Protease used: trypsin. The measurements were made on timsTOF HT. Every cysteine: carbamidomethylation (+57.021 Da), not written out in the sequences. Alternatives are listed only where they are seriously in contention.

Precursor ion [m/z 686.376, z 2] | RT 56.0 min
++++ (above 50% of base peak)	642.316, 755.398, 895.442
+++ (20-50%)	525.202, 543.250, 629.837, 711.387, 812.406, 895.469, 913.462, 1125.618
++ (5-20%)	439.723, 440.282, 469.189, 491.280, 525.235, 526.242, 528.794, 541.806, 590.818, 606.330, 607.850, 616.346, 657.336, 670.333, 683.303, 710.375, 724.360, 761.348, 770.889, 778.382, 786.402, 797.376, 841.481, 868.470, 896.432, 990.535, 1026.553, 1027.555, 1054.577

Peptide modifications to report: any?
The answer is no.

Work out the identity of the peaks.
642.316 = b(6)+, 755.398 = b(7)+, 812.406 = b(8)+, 913.462 = b(9)+, 1026.553 = b(10)+, 1125.618 = b(11)+, 895.442 = b(9)-H2O+, 896.432 = b(9)-NH3+, 1027.555 = b(10)+ M+1

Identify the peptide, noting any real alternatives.
IVEGENIGTLVDL (confidence 0.99)

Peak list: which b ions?
b6, b7, b8, b9, b10 and b11.

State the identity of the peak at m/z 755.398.
Identity of m/z 755.398: b(7)+ - the first 7 residues (IVEGENI), charge 1+.

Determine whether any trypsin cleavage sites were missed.
No missed sites.